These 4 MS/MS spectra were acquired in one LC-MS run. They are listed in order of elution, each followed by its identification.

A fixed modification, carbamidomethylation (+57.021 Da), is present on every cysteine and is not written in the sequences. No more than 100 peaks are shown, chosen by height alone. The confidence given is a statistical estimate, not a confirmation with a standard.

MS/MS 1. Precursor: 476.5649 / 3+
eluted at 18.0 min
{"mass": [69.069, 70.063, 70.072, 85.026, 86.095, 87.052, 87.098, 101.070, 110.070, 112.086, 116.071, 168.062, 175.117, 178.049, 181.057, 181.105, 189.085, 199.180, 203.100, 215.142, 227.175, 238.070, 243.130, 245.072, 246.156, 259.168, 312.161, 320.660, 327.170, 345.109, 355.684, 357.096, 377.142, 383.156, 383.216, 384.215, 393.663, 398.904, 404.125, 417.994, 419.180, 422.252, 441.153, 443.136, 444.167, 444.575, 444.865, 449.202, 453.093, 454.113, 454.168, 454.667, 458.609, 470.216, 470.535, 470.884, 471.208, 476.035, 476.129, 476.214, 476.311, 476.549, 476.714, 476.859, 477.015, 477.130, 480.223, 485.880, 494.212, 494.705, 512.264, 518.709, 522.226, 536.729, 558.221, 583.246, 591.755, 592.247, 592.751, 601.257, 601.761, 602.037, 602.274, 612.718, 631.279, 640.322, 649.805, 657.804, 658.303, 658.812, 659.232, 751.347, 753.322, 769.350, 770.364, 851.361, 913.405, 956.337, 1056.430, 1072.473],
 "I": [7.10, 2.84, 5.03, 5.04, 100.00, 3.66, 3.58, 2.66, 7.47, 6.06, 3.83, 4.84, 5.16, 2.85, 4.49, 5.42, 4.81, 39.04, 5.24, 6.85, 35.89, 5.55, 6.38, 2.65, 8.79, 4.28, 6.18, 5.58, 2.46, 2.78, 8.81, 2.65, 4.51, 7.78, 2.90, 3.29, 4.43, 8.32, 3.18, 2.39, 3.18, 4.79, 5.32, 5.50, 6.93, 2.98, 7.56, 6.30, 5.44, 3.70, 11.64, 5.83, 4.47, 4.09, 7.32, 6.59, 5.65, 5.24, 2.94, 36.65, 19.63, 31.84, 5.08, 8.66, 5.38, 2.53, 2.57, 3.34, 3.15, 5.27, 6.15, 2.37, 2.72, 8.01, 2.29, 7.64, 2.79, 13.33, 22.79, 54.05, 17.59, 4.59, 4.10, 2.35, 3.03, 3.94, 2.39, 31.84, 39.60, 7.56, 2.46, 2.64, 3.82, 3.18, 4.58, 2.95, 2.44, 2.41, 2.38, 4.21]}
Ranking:
1) ILEDSTEQEHAR - 0.99
Modifications: none; Molecular formula: C58H94N18O24; Share of listed intensity explained: 52%; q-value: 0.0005
Fragment matches: 86.10 -> immonium L/I; 601.26 -> y10 2+; 658.30 -> y11 2+ isotope; 199.18 -> a2; 227.18 -> b2; 657.80 -> y11 2+; 592.75 -> y10-NH3 2+; 601.76 -> y10 2+ isotope; 592.25 -> y10-H2O 2+; 246.16 -> y2; 536.73 -> y9 2+; 583.25 -> b10-NH3 2+; 110.07 -> immonium H; 470.88 -> precursor-NH3 3+; 512.26 -> y4; 112.09 -> immonium R-NH3; 320.66 -> y5 2+; 175.12 -> y1; 770.36 -> b7-H2O; 1072.47 -> y9; 470.22 -> y8-H2O 2+; 640.32 -> y5; 87.10 -> immonium L/I isotope; 769.35 -> y6; 383.22 -> y3; 101.07 -> immonium Q; 751.35 -> y6-H2O

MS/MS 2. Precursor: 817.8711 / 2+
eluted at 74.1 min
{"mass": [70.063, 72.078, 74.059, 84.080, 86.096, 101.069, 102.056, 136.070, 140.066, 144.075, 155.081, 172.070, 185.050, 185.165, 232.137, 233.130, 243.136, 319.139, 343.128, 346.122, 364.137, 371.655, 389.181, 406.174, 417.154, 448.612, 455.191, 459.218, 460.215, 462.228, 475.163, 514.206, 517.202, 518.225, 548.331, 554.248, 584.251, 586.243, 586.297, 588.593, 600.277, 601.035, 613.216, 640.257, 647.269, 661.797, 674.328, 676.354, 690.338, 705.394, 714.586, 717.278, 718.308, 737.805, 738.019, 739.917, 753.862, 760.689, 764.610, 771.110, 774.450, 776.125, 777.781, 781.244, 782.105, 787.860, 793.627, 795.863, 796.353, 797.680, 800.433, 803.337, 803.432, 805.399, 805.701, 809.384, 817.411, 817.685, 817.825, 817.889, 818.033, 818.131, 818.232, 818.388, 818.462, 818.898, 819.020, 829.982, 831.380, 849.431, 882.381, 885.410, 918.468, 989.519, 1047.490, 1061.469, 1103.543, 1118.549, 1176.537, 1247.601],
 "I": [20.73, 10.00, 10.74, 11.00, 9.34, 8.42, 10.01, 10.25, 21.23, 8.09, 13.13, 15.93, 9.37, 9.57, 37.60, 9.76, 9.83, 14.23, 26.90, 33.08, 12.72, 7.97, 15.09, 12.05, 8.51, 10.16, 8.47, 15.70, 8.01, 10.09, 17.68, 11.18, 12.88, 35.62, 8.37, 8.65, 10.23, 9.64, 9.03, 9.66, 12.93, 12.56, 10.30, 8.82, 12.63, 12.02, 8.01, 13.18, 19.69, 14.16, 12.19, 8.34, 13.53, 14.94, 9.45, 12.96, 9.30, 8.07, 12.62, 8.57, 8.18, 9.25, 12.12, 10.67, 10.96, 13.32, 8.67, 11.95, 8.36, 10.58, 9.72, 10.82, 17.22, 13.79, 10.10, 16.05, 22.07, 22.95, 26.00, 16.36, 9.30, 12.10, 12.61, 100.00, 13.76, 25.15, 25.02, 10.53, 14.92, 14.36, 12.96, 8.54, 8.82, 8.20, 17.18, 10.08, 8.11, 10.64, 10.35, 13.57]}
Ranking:
1) DTEIEDELESEIGR - 0.90
Modifications: none; Molecular formula: C66H107N17O31; Share of listed intensity explained: 13%; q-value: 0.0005
Fragment matches: 232.14 -> y2; 346.12 -> b3; 690.34 -> y6; 803.43 -> y7; 1047.49 -> y9; 459.22 -> b4; 74.06 -> immonium T; 1176.54 -> y10; 102.06 -> immonium E; 86.10 -> immonium L/I

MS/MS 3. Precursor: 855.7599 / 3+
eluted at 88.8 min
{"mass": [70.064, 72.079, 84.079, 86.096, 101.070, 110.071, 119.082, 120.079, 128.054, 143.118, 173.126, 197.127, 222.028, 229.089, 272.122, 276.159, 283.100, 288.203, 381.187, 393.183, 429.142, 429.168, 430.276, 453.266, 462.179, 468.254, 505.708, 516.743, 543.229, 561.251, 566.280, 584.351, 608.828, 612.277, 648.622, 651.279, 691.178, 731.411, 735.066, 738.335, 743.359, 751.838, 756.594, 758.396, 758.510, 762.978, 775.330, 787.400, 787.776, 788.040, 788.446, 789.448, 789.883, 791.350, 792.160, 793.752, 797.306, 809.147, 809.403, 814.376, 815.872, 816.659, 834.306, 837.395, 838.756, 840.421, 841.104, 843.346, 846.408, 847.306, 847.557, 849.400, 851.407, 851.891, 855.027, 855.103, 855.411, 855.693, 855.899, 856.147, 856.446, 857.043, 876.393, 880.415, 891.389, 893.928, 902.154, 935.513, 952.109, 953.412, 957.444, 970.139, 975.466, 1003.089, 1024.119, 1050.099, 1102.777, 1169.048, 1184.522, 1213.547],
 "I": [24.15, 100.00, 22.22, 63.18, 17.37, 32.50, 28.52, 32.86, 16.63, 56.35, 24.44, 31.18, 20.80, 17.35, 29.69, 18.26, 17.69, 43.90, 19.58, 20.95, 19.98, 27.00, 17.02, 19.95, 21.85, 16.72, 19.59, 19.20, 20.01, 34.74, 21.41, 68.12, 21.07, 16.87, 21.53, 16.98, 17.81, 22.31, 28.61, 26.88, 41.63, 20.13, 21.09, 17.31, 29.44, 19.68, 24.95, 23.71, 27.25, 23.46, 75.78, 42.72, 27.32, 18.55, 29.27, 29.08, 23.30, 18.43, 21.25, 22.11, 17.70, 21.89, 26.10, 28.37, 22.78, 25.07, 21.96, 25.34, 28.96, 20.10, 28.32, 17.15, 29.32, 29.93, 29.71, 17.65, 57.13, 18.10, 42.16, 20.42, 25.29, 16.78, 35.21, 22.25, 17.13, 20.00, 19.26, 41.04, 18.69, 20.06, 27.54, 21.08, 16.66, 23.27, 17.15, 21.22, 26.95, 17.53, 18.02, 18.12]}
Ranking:
1) TGSDTVTVDVGVEANGGAFGFGPAAIR - 0.90
Modifications: none; Molecular formula: C111H173N31O39; Share of listed intensity explained: 31%; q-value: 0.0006
Fragment matches: 72.08 -> immonium V; 788.45 -> y8; 584.35 -> y6; 86.10 -> immonium L/I; 288.20 -> y2; 789.45 -> y8 isotope; 743.36 -> b8-H2O; 935.51 -> y9; 876.39 -> b9; 561.25 -> b6; 120.08 -> immonium F; 272.12 -> int. DVG; 957.44 -> b10-H2O; 70.06 -> immonium P; 787.40 -> y17-NH3 2+; 731.41 -> y7; 462.18 -> b5; 893.93 -> y19-H2O 2+; 758.40 -> y16-H2O 2+; 430.28 -> y4; 468.25 -> y9 2+; 975.47 -> b10

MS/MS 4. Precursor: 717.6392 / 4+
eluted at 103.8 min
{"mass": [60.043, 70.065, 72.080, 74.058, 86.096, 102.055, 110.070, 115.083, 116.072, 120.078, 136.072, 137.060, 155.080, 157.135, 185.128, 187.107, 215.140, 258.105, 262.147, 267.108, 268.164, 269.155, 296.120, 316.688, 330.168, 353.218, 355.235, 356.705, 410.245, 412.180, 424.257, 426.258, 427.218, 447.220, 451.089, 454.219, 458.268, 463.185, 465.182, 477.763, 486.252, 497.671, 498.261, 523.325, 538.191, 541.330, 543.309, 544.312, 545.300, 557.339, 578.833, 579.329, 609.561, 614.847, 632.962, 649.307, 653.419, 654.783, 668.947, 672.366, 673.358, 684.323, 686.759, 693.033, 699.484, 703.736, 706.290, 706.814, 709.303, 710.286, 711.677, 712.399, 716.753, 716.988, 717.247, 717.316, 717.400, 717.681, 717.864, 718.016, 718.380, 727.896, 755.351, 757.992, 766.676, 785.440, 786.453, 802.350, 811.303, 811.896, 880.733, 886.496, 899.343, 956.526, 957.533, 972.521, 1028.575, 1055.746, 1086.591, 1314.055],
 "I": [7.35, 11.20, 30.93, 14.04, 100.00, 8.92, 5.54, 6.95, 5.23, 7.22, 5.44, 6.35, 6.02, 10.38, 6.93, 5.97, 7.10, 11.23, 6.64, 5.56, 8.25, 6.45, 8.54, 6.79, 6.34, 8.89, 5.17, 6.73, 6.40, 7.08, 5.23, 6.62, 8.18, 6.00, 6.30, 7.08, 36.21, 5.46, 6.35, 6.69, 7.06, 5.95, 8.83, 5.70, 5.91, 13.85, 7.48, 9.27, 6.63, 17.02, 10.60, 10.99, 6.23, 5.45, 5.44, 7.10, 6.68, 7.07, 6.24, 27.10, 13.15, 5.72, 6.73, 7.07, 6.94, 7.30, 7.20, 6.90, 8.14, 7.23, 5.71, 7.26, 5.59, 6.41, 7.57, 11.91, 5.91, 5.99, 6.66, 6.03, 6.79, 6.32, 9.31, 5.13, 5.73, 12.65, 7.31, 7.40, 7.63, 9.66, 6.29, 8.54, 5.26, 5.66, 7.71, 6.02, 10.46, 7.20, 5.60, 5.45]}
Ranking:
1) LASVGITSVSGLAAADPSEIAATIDVPVSR - 0.90
Modifications: none; Molecular formula: C124H211N33O44; Share of listed intensity explained: 41%; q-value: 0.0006
Fragment matches: 86.10 -> immonium L/I; 458.27 -> y4; 72.08 -> immonium V; 672.37 -> y6; 557.34 -> y5; 541.33 -> b6; 785.44 -> y7; 258.11 -> int. AAD; 70.07 -> immonium P; 1028.58 -> y10; 157.14 -> a2; 102.06 -> immonium E; 353.22 -> b4-H2O; 886.50 -> y8; 427.22 -> int. PSEI; 957.53 -> y9; 60.04 -> immonium S; 185.13 -> b2; 262.15 -> y2; 410.25 -> b5-H2O; 330.17 -> int. SEI; 727.90 -> y14 2+; 972.52 -> b11; 523.33 -> b6-H2O

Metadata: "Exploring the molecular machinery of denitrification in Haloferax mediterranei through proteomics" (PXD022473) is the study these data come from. The sample under study is from Haloferax mediterranei ATCC 33500. Sample details: strain: R-4 (ATCC 33500); material: membrane fraction (detergent micelles); genotype: wild type; treatment: anaerobic with 50 mM nitrate (denitrifying); time: 6 days anaerobic incubation; medium: 20% salt water with 0.5% yeast extract; extract: Triton X-100 solubilised membrane proteins; method: reversed-phase peptide LC, positive ESI QTOF, Auto MS/MS. The peptides come from proteins digested with trypsin. MS/MS fragmentation: CID.